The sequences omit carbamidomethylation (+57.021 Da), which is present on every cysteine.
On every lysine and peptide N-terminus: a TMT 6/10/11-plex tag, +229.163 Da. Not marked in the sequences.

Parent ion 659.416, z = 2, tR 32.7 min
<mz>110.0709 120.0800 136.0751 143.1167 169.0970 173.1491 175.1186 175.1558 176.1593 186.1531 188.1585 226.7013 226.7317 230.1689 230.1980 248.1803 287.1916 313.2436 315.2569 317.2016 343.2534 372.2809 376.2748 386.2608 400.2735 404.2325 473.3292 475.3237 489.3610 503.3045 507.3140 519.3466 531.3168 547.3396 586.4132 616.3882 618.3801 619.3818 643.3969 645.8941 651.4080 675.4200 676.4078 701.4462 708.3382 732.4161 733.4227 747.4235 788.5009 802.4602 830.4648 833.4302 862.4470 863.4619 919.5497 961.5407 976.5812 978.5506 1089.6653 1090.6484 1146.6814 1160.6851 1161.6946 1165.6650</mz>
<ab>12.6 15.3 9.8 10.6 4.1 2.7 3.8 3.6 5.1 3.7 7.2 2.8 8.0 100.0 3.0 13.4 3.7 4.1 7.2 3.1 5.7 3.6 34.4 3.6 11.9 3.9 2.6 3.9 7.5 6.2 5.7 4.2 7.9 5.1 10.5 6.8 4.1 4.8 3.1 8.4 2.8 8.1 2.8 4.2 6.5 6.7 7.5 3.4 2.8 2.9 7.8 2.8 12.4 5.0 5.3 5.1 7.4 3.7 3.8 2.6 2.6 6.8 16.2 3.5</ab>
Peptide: LGFANPLK, almost certain
Modified residues: only the fixed ones
Elemental formula: C57[13C]8H106N12[15N]2O14
Explained intensity: 43%
Backbone bonds with an ion: 7 of 7
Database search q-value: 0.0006
Measured neutral mass: 1316.817 Da
Identified fragments:
  376.2748 y1
  489.3610 y2
  586.4132 y3
  343.2534 b1
  400.2735 b2
  547.3396 b3
  618.3801 b4
  732.4161 b5
  315.2569 a1
  372.2809 a2
  519.3466 a3
  120.0800 immonium F
  230.1689 whole tag

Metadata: The sample was taken from Arabidopsis thaliana. The sample: material: whole seedlings. The sample was digested using trypsin. The peptide ions were fragmented by HCD; the mass spectrometer was Q Exactive.